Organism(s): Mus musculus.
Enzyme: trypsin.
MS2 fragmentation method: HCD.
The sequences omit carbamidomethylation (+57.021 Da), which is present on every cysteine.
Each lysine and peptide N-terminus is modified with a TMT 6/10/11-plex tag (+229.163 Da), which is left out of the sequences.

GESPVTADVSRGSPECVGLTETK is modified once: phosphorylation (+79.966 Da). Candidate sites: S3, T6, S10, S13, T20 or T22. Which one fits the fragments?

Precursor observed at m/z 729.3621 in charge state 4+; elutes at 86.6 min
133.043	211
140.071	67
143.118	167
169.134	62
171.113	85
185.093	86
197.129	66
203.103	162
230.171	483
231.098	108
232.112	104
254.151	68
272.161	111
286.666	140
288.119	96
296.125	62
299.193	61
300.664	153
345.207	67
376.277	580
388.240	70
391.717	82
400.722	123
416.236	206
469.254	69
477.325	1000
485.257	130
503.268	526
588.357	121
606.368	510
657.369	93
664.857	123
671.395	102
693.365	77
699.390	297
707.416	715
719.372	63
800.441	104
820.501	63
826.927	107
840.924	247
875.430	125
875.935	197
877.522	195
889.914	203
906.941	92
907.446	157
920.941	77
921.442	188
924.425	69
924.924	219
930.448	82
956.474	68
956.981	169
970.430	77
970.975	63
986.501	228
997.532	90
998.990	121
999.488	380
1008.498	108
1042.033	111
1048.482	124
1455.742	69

The peptide is GESPVTADVSRGS[+79.9663]PECVGLTETK, with the modification on S13. There is a fit between b11^2 at 664.857 and b12^2 at 693.365 and S13, and none between b11^2 at 664.857 and b12^2 at 693.365 and S10. A fit to b11^2 at 664.857, b6 at 800.441 and b8 at 986.501 is obtained with S13 and not with T6. Putting the modification on S13 matches y4 at 707.416, y6 at 877.522 and b15^2 at 889.914; putting it on T20 does not.

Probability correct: 98%
Assigned peaks:
133.043 immonium C(cam)
143.118 int(GL-CO)
169.134 int(PV-CO)
171.113 int(GL)
185.093 int(SP)
197.129 int(PV)
203.103 int(TE-CO)
230.171 whole tag
231.098 int(TE)
254.151 int(VTA-H2O)
272.161 int(VTA)
288.119 int(TAD)
345.207 y4-H2O^2
376.277 y1
388.240 a2
416.236 b2
477.325 y2
485.257 b3-H2O
503.268 b3
588.357 y3-H2O
606.368 y3
664.857 b11^2
671.395 a5
693.365 b12^2
699.390 b5
707.416 y4
800.441 b6
820.501 y5
840.924 b15-H3PO4^2
877.522 y6
889.914 b15^2
920.941 b16-H3PO4^2
986.501 b8
998.990 b18-H3PO4^2